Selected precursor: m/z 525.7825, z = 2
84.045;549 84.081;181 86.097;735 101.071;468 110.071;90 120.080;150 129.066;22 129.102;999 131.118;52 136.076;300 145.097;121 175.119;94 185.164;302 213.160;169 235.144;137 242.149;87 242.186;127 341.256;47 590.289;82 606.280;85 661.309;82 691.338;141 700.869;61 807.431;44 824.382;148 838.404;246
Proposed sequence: VLFTAESAGR
Conf.: 0.90
PTMs: none; Calculated mass: 1049.5506 Da; Backbone bonds with an ion: 4 of 9; Taxon: Pseudomonas putida
Ions assigned: [(175.119, "y1 +R"), (590.289, "y6"), (691.338, "y7 +T"), (838.404, "y8 +F"), (213.160, "b2 +VL"), (185.164, "a2"), (84.045, "imm. E-H2O"), (86.097, "imm. L/I"), (120.080, "imm. F")]

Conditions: The origin of the sample is Pseudomonas putida KT2440. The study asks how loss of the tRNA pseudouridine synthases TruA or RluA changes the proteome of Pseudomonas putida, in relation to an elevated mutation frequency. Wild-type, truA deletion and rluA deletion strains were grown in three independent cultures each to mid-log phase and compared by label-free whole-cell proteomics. Enzyme used for proteolysis: trypsin. The spectra were recorded on LTQ Orbitrap XL.